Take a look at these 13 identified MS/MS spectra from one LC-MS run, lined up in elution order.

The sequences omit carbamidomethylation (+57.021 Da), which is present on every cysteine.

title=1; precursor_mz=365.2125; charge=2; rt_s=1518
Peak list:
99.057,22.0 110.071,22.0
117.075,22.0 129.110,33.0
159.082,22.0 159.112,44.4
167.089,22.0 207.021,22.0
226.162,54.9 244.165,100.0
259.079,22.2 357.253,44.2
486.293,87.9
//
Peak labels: 244.165 -> y2, 357.253 -> y3, 486.293 -> y4
Assignment: GSVELPK [firm]
Chemical formula: C32H56N8O11
Monoisotopic mass: 728.4069 Da
Cleavages seen: 3 of 6
Order taken from the database: G1-V3, P6-K7

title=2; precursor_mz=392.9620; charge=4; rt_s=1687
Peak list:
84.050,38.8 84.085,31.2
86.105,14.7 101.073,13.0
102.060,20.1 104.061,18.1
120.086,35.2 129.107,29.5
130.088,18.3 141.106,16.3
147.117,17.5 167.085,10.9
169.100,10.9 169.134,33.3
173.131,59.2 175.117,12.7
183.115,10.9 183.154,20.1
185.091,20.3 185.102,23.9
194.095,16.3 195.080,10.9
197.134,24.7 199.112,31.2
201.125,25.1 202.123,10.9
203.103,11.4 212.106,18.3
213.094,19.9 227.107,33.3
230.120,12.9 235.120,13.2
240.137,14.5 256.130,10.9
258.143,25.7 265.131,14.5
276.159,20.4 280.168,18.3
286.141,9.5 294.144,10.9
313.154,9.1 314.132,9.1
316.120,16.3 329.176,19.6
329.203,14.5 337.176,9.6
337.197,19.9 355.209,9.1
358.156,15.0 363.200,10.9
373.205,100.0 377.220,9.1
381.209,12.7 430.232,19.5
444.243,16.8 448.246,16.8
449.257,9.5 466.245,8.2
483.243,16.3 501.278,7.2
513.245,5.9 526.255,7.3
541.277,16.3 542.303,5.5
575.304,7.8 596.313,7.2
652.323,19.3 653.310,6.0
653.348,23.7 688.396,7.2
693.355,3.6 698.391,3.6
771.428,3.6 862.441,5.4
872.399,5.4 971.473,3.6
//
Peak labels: 276.159 -> y2, 373.205 -> y3, 444.243 -> y4, 201.125 -> b2, 329.176 -> b3, 430.232 -> b4, 130.088 -> y1-NH3, 258.143 -> y2-H2O, 652.323 -> y6-H2O, 653.310 -> y6-NH3, 183.115 -> b2-H2O, 173.131 -> a2
Assignment: TVQTAPVTTEPAPEK [good]
Chemical formula: C68H113N17O25
Monoisotopic mass: 1567.8094 Da
Cleavages seen: 6 of 14
Order taken from the database: T1-V2, A5-P11, E14-K15

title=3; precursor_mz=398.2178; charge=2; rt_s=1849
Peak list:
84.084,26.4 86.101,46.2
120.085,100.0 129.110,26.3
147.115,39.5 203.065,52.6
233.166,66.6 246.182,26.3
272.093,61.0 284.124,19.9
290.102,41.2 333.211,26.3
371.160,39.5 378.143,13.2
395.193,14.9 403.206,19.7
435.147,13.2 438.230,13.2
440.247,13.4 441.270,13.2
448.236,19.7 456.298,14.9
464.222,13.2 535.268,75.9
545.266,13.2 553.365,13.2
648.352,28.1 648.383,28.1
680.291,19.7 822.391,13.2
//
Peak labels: 147.115 -> y1, 246.182 -> y2, 333.211 -> y3, 448.236 -> y4, 535.268 -> y5, 648.352 -> y6, 233.166 -> a2
Assignment: FLSDSVK [firm]
Chemical formula: C36H58N8O12
Monoisotopic mass: 794.4174 Da
Cleavages seen: 6 of 6
Order taken from the database: none

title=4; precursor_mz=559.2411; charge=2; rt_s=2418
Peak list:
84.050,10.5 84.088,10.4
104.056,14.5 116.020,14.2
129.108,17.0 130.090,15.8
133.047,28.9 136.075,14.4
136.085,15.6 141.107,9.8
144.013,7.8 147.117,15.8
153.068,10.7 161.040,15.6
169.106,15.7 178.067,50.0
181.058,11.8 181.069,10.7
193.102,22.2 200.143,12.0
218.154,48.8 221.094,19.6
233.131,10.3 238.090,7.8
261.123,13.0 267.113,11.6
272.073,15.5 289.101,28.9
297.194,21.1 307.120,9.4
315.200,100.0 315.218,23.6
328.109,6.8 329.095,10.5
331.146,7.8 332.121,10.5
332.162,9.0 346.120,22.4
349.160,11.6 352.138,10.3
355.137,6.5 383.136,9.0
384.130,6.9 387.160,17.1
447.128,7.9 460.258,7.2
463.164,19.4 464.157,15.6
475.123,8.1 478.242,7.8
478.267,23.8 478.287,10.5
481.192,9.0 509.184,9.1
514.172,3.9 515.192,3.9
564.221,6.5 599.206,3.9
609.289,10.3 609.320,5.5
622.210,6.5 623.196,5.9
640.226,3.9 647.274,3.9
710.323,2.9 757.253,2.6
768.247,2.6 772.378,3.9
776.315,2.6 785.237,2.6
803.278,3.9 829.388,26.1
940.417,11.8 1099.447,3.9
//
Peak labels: 218.154 -> y2, 315.200 -> y3, 478.267 -> y4, 609.320 -> y5, 772.378 -> y6, 829.388 -> y7, 289.101 -> b2, 346.120 -> b3, 509.184 -> b4, 640.226 -> b5, 803.278 -> b6, 297.194 -> y3-H2O, 460.258 -> y4-H2O, 940.417 -> y8-NH3, 272.073 -> b2-NH3, 328.109 -> b3-H2O, 329.095 -> b3-NH3, 622.210 -> b5-H2O, 623.196 -> b5-NH3, 481.192 -> a4, 332.162 -> int. YPA, 104.056 -> imm(M), 136.075 -> imm(Y)
Assignment: CQGYMYPAK [firm]
Chemical formula: C49H72N12O14S2
Monoisotopic mass: 1116.4732 Da
Cleavages seen: 6 of 8
Order taken from the database: C1-Q2, A8-K9

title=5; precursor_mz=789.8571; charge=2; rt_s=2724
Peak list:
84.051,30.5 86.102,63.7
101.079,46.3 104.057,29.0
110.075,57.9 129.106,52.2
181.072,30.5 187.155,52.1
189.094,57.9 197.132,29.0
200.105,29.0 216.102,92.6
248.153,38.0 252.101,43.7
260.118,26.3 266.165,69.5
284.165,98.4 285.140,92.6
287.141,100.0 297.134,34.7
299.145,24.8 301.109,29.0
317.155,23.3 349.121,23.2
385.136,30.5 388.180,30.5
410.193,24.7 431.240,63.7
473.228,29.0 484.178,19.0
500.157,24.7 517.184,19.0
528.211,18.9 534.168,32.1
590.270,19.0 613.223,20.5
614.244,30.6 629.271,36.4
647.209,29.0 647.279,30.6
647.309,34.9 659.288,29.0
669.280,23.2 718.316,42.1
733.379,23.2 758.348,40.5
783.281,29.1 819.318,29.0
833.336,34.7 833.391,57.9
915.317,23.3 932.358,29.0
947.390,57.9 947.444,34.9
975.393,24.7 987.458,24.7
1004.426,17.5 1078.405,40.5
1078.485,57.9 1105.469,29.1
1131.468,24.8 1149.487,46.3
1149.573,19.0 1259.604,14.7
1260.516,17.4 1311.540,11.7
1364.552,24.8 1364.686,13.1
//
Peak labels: 431.240 -> y3, 647.309 -> y5, 833.391 -> y7, 1149.487 -> y10, 758.348 -> y6-H2O, 1260.516 -> y11-NH3, 197.132 -> b2-H2O, 284.165 -> b3-H2O, 1131.468 -> b11-NH3
Assignment: ITSQAMNGETDFHK [good]
Chemical formula: C66H103N19O24S
Monoisotopic mass: 1577.7144 Da
Cleavages seen: 4 of 13
Order taken from the database: I1-Q4, A5-N7, G8-E9, T10-D11, F12-K14

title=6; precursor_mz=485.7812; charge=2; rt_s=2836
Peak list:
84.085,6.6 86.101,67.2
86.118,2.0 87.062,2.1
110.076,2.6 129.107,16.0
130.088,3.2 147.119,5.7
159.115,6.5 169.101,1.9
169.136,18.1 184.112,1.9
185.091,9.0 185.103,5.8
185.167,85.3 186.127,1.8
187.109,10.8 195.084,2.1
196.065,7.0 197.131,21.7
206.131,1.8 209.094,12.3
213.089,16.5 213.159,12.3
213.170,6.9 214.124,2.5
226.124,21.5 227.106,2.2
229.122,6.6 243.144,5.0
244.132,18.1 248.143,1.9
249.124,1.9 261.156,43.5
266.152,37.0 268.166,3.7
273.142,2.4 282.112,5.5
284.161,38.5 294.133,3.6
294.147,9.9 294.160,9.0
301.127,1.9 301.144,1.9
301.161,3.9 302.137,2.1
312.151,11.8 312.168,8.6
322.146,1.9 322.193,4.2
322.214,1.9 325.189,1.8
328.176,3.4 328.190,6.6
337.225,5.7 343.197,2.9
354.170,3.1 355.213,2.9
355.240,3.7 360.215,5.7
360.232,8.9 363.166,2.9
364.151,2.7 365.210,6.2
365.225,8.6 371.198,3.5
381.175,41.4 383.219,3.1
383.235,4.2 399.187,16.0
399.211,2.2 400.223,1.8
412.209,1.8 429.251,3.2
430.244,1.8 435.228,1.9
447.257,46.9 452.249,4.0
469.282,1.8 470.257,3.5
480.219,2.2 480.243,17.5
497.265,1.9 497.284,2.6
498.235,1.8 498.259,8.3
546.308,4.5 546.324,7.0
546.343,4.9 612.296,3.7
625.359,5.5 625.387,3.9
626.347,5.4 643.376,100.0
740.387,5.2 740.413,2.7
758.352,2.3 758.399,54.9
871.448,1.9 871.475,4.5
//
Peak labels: 261.156 -> y2, 447.257 -> y4, 546.324 -> y5, 643.376 -> y6, 322.193 -> y6(2+), 758.399 -> y7, 871.475 -> y8, 213.159 -> b2, 328.190 -> b3, 130.088 -> y1-NH3, 243.144 -> y2-H2O, 244.132 -> y2-NH3, 343.197 -> y3-NH3, 429.251 -> y4-H2O, 625.359 -> y6-H2O, 626.347 -> y6-NH3, 740.387 -> y7-H2O, 371.198 -> y7-NH3(2+), 185.167 -> a2, 187.109 -> int. VS, 266.152 -> int. PVS-H2O, 284.161 -> int. PVS, 399.187 -> int. DPVS
Assignment: VIDPVSVNK [firm]
Chemical formula: C43H75N11O14
Monoisotopic mass: 969.5495 Da
Cleavages seen: 6 of 8
Order taken from the database: S6-V7, N8-K9

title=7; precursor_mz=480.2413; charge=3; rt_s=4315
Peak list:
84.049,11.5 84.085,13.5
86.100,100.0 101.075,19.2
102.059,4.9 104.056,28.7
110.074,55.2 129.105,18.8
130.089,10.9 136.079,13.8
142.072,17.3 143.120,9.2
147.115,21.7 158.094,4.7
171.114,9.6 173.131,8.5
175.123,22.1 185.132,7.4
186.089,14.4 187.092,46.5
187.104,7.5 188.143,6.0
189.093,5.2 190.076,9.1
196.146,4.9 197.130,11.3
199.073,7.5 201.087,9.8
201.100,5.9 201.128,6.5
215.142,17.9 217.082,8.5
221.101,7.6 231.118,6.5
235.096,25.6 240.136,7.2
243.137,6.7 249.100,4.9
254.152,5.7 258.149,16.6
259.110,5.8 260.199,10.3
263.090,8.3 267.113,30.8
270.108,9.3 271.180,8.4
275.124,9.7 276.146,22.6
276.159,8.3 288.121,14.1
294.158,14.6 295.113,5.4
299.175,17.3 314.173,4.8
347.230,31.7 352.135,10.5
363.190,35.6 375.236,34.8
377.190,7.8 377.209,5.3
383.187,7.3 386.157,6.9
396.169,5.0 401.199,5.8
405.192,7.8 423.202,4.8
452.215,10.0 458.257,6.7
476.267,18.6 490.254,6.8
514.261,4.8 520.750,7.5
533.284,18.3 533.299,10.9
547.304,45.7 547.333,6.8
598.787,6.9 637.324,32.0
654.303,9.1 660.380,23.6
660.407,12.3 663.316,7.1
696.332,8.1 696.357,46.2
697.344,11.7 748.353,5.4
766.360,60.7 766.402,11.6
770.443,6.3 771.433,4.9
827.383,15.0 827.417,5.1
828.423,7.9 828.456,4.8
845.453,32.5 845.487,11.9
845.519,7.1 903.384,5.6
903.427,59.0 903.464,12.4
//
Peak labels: 375.236 -> y3, 490.254 -> y4, 637.324 -> y5, 766.360 -> y6, 903.427 -> y7, 452.215 -> y7(2+), 520.750 -> y8(2+), 598.787 -> y10(2+), 663.316 -> y11(2+), 243.137 -> b2, 158.094 -> y1-NH3, 271.180 -> y2-NH3, 748.353 -> y6-H2O, 654.303 -> y11-H2O(2+), 215.142 -> a2, 110.074 -> imm(H)
Assignment: IEGVHHEFDSLR [firm]
Chemical formula: C63H95N19O20
Monoisotopic mass: 1437.7001 Da
Cleavages seen: 8 of 11
Order taken from the database: G3-V4, S10-R12

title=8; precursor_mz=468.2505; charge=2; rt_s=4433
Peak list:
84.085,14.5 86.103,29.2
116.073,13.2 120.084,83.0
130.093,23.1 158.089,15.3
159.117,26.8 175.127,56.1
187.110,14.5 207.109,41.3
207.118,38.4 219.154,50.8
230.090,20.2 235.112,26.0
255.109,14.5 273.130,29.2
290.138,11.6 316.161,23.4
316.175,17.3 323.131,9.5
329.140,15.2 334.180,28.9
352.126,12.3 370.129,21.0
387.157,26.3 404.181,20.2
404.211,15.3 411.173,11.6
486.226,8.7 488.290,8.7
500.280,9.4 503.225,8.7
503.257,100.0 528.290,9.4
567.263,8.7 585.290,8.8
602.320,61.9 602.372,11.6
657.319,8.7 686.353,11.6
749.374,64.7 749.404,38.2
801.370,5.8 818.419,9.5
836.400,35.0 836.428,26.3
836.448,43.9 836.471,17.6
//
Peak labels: 404.181 -> y3, 503.257 -> y4, 602.320 -> y5, 749.404 -> y6, 836.428 -> y7, 187.110 -> b2, 334.180 -> b3, 387.157 -> y3-NH3, 486.226 -> y4-NH3, 585.290 -> y5-NH3, 818.419 -> y7-H2O, 316.161 -> b3-H2O
Assignment: VSFVVNDR [firm]
Chemical formula: C41H66N12O13
Monoisotopic mass: 934.4872 Da
Cleavages seen: 5 of 7
Order taken from the database: N6-R8

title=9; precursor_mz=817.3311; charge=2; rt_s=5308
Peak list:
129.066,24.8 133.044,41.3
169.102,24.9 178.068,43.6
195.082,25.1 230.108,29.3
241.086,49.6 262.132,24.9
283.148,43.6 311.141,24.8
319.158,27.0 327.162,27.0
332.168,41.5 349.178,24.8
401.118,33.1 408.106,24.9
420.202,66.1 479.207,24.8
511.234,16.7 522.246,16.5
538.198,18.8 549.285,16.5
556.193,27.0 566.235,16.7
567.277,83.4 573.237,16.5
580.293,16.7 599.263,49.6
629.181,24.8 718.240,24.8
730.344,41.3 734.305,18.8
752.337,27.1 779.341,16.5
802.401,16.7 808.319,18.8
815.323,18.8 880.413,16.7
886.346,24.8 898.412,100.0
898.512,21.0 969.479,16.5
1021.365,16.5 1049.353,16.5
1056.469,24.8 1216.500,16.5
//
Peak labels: 319.158 -> y3, 420.202 -> y4, 567.277 -> y5, 730.344 -> y6, 969.479 -> y9, 880.413 -> y8-H2O, 241.086 -> b2-NH3, 401.118 -> b3-NH3, 718.240 -> b6-H2O, 808.319 -> precursor-H2O(2+), 133.044 -> imm(C(cam))
Assignment: QECCSAPAYFTGDK [good]
Chemical formula: C68H100N18O25S2
Monoisotopic mass: 1632.6548 Da
Cleavages seen: 5 of 13
Order taken from the database: Q1-S5, A6-A8, G12-K14

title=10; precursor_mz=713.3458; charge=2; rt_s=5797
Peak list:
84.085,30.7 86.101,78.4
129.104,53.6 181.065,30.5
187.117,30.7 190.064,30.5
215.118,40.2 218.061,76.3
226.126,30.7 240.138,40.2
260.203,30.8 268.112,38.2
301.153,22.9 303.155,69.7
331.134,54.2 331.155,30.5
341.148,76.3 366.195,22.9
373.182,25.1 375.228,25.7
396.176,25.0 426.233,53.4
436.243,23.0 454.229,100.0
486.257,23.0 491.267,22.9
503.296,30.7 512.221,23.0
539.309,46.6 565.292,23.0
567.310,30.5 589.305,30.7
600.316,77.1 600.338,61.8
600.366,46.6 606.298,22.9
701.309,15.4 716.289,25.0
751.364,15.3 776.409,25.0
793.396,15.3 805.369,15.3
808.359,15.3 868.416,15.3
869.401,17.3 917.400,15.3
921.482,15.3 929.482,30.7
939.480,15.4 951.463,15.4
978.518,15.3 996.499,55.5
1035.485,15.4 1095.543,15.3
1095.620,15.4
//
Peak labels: 606.298 -> y5, 776.409 -> y7, 939.480 -> y8, 996.499 -> y9, 218.061 -> b2, 921.482 -> y8-H2O, 190.064 -> a2
Assignment: CGIVGYIGDSEKK [good]
Chemical formula: C61H100N16O21S
Monoisotopic mass: 1424.6970 Da
Cleavages seen: 5 of 12
Order taken from the database: C1-G2, I3-V4, I7-G8, D9-K13

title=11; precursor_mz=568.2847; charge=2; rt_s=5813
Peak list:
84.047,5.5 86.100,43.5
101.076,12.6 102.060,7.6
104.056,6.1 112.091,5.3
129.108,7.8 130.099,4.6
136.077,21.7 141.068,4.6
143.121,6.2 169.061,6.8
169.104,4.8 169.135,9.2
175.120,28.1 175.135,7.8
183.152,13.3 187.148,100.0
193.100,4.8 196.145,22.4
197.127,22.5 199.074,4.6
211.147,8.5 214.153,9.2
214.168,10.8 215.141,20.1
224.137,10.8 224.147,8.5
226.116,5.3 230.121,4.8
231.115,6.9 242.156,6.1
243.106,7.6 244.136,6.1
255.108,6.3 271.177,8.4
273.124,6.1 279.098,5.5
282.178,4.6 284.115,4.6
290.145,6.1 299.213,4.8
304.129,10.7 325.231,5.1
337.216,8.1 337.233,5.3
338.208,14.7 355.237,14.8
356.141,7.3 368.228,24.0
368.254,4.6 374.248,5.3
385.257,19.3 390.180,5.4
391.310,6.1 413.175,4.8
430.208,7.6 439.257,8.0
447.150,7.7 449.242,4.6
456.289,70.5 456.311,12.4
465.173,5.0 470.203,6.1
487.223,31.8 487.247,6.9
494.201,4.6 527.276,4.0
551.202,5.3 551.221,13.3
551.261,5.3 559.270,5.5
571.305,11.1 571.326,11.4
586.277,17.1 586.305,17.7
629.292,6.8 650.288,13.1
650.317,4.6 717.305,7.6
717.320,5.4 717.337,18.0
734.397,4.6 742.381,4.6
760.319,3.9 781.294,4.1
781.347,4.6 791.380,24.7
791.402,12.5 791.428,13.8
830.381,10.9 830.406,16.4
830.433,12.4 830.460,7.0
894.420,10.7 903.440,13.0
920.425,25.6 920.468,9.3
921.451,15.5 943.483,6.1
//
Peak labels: 175.120 -> y1, 290.145 -> y2, 494.201 -> y4, 551.221 -> y5, 650.288 -> y6, 781.347 -> y7, 894.420 -> y8, 355.237 -> b3, 273.124 -> y2-NH3, 430.208 -> y4-CH4SO, 487.223 -> y5-CH4SO, 717.337 -> y7-CH4SO, 224.137 -> b2-H2O, 338.208 -> b3-NH3, 214.153 -> a2, 559.270 -> precursor-H2O(2+)
Assignment: QLLMVGGM[Oxidation]DR [good]
Chemical formula: C46H82N14O15S2
Monoisotopic mass: 1134.5526 Da
Cleavages seen: 7 of 9
Order taken from the database: Q1-L2, G7-M8

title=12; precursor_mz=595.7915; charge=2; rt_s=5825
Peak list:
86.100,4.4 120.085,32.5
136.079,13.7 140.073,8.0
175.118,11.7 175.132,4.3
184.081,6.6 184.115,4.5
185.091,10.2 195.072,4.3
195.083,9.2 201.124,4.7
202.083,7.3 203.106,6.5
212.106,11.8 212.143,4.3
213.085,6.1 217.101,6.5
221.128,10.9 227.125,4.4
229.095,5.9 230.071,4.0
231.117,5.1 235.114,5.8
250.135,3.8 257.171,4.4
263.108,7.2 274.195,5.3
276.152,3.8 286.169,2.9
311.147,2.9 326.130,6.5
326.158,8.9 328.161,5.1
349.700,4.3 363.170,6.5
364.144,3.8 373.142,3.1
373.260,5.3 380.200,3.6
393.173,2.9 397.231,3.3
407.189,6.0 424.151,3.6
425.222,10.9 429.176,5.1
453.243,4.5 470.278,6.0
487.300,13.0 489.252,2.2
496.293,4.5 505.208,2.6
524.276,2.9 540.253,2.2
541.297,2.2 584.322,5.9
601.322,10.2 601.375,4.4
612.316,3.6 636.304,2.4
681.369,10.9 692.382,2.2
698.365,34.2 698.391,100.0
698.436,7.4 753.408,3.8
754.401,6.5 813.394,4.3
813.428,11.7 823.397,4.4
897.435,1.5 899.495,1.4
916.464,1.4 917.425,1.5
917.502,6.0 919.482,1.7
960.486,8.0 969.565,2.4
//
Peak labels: 175.118 -> y1, 373.260 -> y3, 487.300 -> y4, 698.391 -> y6, 349.700 -> y6(2+), 813.428 -> y7, 960.486 -> y8, 470.278 -> y4-NH3, 584.322 -> y5-NH3, 681.369 -> y6-NH3, 213.085 -> b2-H2O, 203.106 -> a2, 328.161 -> int. NNV
Assignment: ETFDPNNVVR [firm]
Chemical formula: C51H79N15O18
Monoisotopic mass: 1189.5728 Da
Cleavages seen: 6 of 9
Order taken from the database: E1-T2, P5-N6

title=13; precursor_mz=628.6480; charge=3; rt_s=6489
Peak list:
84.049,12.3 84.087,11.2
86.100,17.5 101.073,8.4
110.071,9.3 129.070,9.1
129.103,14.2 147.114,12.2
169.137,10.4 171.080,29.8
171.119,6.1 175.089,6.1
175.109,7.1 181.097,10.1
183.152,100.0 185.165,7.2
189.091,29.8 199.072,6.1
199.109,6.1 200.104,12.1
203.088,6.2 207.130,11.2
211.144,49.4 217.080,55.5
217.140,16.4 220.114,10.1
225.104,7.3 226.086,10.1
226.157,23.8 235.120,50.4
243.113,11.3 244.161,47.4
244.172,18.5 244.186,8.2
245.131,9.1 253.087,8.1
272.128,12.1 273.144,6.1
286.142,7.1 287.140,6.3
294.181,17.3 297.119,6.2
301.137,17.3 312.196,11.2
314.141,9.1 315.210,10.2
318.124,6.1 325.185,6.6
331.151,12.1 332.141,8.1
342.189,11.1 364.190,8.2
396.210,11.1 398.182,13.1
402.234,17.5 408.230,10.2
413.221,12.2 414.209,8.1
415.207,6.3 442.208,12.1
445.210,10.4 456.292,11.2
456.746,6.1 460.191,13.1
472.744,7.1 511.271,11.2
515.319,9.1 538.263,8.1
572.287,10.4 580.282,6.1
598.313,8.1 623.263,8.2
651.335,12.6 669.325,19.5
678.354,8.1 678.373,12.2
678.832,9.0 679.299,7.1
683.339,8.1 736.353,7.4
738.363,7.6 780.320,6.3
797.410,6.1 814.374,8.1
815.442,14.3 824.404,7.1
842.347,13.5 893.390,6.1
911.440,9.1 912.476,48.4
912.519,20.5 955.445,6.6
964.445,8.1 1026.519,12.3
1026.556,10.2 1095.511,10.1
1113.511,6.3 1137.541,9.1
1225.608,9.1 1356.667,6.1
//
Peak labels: 147.114 -> y1, 244.161 -> y2, 402.234 -> y4, 515.319 -> y5, 678.373 -> y6, 815.442 -> y7, 408.230 -> y7(2+), 912.476 -> y8, 456.746 -> y8(2+), 1026.519 -> y9, 1225.608 -> y11, 1356.667 -> y12, 678.832 -> y12(2+), 217.080 -> b2, 318.124 -> b3, 797.410 -> y7-H2O, 1137.541 -> y10-NH3, 199.072 -> b2-H2O, 314.141 -> int. AQN, 413.221 -> int. PIMA, 414.209 -> int. HYI, 669.325 -> int. PHYISA, 110.071 -> imm(H)
Assignment: TDTPIMAQNPHYISAPK [firm]
Chemical formula: C83H130N22O26S
Monoisotopic mass: 1882.9247 Da
Cleavages seen: 12 of 16
Order taken from the database: T1-D2, P4-I5, A7-Q8, S14-A15

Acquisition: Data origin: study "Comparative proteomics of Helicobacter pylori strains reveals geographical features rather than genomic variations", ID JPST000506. Recorded for this sample: organism: Helicobacter pylori. For digestion, trypsin was used.